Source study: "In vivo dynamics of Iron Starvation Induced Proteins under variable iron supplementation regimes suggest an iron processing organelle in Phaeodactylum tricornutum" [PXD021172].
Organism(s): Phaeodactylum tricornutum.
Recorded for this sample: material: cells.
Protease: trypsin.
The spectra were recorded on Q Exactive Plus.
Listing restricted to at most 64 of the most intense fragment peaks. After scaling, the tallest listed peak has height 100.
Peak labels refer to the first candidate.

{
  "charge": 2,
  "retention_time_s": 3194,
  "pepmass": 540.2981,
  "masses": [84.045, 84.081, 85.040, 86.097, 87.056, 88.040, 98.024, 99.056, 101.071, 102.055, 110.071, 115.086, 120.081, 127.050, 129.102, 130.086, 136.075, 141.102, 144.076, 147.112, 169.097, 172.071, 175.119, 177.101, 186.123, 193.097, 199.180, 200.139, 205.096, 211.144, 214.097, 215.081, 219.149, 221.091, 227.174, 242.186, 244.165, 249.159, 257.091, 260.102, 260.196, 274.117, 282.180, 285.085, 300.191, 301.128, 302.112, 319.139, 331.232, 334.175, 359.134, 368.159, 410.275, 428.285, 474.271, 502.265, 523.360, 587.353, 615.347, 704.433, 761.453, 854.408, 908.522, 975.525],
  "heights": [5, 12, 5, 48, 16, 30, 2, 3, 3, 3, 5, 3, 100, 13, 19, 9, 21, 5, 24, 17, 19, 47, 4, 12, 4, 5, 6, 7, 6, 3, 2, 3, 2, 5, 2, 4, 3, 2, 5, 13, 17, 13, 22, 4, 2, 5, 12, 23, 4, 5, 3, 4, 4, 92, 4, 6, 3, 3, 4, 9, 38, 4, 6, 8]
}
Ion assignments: 147.112 [y1 +K], 260.196 [y2 +L], 331.232 [y3 +A], 428.285 [y4 +P], 704.433 [y6 +YL], 761.453 [y7 +G], 908.522 [y8 +F], 172.071 [b2 +NG], 319.139 [b3 +F], 129.102 [y1-H2O], 130.086 [y1-NH3], 242.186 [y2-H2O], 410.275 [y4-H2O], 301.128 [b3-H2O], 302.112 [b3-NH3], 359.134 [b4-NH3], 87.056 [a1], 144.076 [a2], 141.102 [int. PA-CO], 169.097 [int. PA], 177.101 [int. GF-CO], 193.097 [int. GY-CO], 205.096 [int. GF], 211.144 [int. LP], 221.091 [int. GY], 282.180 [int. LPA], 334.175 [int. GYL], 368.159 [int. FGY], 84.081 [imm(K-NH3)], 86.097 [imm(L/I)], 120.081 [imm(F)], 136.075 [imm(Y)]
Proposed peptide: NGFGYLPALK [0.99]
PTMs: none
Error: +0.5 ppm
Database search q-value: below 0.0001
From protein: Early light induced protein (LHL1, B7FNY6)
Location: 169-178
Organism: Phaeodactylum tricornutum
Residues the ladder does not order: N1-G2, Y5-L6